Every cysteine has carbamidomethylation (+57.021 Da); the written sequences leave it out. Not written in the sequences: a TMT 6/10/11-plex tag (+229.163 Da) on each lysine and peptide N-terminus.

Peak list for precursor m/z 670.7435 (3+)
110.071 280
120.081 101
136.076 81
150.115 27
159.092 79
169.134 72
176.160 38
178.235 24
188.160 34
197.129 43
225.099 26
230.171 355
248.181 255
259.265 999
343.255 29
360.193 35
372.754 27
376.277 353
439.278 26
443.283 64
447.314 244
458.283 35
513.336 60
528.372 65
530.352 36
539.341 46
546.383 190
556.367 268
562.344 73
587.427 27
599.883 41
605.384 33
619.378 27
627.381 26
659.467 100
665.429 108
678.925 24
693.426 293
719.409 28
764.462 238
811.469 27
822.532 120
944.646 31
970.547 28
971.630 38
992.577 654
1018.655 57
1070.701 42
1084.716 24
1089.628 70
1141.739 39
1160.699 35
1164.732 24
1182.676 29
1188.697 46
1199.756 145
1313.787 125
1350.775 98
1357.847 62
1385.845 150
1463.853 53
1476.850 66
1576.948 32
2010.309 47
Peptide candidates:
1) VNIHALDPVYIVAK, 0.99
Mods: only the fixed ones
Elemental formula: C89[13C]8H158N20[15N]2O23
Backbone bonds with an ion: 12 of 13
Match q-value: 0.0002
Organism: Bacillus subtilis
Neutral mass: 2009.209 Da
Residues whose order the peaks leave open: V1-N2
What each peak is: {"376.277": "y1", "447.314": "y2", "546.383": "y3", "659.467": "y4", "822.532": "y5", "1018.655": "y7", "443.283": "b2", "556.367": "b3", "693.426": "b4", "764.462": "b5", "439.278": "b6++", "992.577": "b7", "1089.628": "b8", "1188.697": "b9", "539.341": "b3-NH3", "528.372": "a3", "665.429": "a4", "1160.699": "a9", "169.134": "internal-PV-CO", "197.129": "internal-PV", "360.193": "internal-PVY", "110.071": "immonium H", "136.076": "immonium Y", "230.171": "intact tag"}

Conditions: Source organism: Bacillus subtilis PY79. Sample details: strain: PY79; material: mature spores; extract: high pH reversed-phase peptide fraction; fraction: 7. The peptides come from proteins digested with trypsin. Run on Orbitrap Fusion.